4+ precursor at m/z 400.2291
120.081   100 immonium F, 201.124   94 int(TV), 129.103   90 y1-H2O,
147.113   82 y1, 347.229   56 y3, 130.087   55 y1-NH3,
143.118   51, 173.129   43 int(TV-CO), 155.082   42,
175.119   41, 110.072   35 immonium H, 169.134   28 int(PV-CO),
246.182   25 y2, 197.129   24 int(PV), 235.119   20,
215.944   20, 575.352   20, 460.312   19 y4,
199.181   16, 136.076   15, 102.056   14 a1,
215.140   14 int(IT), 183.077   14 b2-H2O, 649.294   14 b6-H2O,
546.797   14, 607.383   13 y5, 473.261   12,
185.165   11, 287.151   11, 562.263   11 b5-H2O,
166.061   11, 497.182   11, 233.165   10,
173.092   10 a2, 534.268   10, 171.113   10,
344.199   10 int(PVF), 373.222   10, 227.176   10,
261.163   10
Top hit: EAEIHSKPVFITVK, probability 90%
Chemical formula: C74H120N18O21
Precursor mass error: -0.2 ppm
Share of listed intensity explained: 68%
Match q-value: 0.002
From protein: Prostaglandin F2 receptor negative regulator (PTGFRN, Q9P2B2)
Protein's organism: Homo sapiens
Neutral mass: 1596.887 Da
Order not fixed by the main ion series: E1-V9

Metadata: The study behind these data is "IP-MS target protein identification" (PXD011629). Experimental condition: material: SDS-PAGE gel band of immunoprecipitate; treatment: immunoprecipitation with monoclonal antibody; extract: antibody pull-down, in-gel digest. Digestion of the proteins employed trypsin. Fragment ions were generated by HCD.